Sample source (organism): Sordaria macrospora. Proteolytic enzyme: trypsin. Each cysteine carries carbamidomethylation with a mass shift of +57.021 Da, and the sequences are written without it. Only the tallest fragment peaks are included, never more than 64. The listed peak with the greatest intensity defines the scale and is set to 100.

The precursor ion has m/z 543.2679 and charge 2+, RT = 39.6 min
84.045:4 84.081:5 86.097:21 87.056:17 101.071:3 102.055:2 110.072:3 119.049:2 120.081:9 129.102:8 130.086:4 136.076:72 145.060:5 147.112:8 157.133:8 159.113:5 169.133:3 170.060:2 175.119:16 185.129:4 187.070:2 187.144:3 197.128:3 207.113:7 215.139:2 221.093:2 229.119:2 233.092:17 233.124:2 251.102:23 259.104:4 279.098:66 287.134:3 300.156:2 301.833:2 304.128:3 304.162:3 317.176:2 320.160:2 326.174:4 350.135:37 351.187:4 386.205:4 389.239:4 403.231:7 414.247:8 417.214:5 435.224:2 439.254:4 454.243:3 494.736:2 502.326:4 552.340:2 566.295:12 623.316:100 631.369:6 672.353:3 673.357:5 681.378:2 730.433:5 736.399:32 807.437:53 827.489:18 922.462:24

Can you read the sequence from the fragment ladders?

Precursor m/z 543.2679 at 2+ works out to 1084.521 Da neutral mass.

Series: y; read from: C-terminus; start: water plus a proton (19.018):
y1 175.119: +156.101 = R
y2 304.162: +129.043 = E
y3 403.231: +99.069 = V
y4 566.295: +163.064 = Y
y5 623.316: +57.021 = G
y6 736.399: +113.083 = L/I
y7 807.437: +71.038 = A
y8 922.462: +115.025 = D
From the end of the y ladder to the whole peptide (MH+): 163.07 = Y

b series read N-terminus first; origin at a proton (1.007):
b2 279.098: +278.091 = tentatively D + Y, or F + M, or M + M(+15.99), order unknown
b3 350.135: +71.037 = A

The match is the peptide YDALGYVER. Its calculated mass is 1084.519 Da. The mass differences alone cannot distinguish L from I.

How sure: 99%
Interpreted peaks: 84.045 [immonium E-H2O], 86.097 [immonium L/I], 102.055 [immonium E], 136.076 [immonium Y], 157.133 [internal AL-CO], 175.119 [y1], 185.129 [internal AL], 187.070 [internal DA], 221.093 [internal GY], 229.119 [internal VE], 251.102 [a2], 279.098 [b2], 287.134 [y2-NH3], 300.156 [internal DAL], 304.162 [y2], 320.160 [internal GYV], 350.135 [b3], 386.205 [y3-NH3], 403.231 [y3], 566.295 [y4], 623.316 [y5], 736.399 [y6], 807.437 [y7], 922.462 [y8]
Further peaks fit a co-eluting peptide: SGNPVEILEK, charge 2, m/z 543.30; its peaks: 145.060 [b2], 147.112 [y1], 259.104 [b3], 389.239 [y3], 502.326 [y4], 631.369 [y5], 730.433 [y6], 827.489 [y7]